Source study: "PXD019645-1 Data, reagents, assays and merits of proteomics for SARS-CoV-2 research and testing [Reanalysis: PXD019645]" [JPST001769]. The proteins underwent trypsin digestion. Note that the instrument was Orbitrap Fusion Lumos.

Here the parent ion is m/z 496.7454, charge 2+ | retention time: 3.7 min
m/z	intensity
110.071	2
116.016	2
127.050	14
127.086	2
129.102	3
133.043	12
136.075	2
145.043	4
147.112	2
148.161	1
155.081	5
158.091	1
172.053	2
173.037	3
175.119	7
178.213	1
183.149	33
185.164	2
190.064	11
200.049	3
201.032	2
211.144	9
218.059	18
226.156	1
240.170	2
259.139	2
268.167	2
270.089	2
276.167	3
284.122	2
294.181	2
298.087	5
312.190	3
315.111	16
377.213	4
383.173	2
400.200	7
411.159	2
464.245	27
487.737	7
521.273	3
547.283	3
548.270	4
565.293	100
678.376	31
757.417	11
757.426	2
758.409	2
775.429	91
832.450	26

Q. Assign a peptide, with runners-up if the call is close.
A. C[Carbamidomethyl]GPITSTTR
Confidence: 99%

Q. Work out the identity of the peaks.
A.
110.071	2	unassigned
116.016	2	unassigned
127.050	14	unassigned
127.086	2	internal-GP-CO
129.102	3	unassigned
133.043	12	a1+
136.075	2	unassigned
145.043	4	unassigned
147.112	2	unassigned
148.161	1	unassigned
155.081	5	internal-GP
158.091	1	y1-NH3+
172.053	2	unassigned
173.037	3	unassigned
175.119	7	y1+
178.213	1	unassigned
183.149	33	internal-PI-CO
185.164	2	unassigned
190.064	11	a2+
200.049	3	b2-H2O+
201.032	2	unassigned
211.144	9	internal-PI
218.059	18	b2+
226.156	1	unassigned
240.170	2	unassigned
259.139	2	y2-NH3+
268.167	2	internal-GPI
270.089	2	unassigned
276.167	3	y2+
284.122	2	unassigned
294.181	2	internal-PIT-H2O
298.087	5	unassigned
312.190	3	internal-PIT
315.111	16	b3+
377.213	4	y3+
383.173	2	unassigned
400.200	7	unassigned
411.159	2	unassigned
464.245	27	y4+
487.737	7	precursor-H2O++
521.273	3	unassigned
547.283	3	y5-H2O+
548.270	4	y5-NH3+
565.293	100	y5+
678.376	31	y6+
757.417	11	y7-H2O+
757.426	2	unassigned
758.409	2	y7-NH3+
775.429	91	y7+
832.450	26	y8+

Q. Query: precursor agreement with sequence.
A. Since the calculated m/z is 496.7451, the error works out to +0.6 ppm.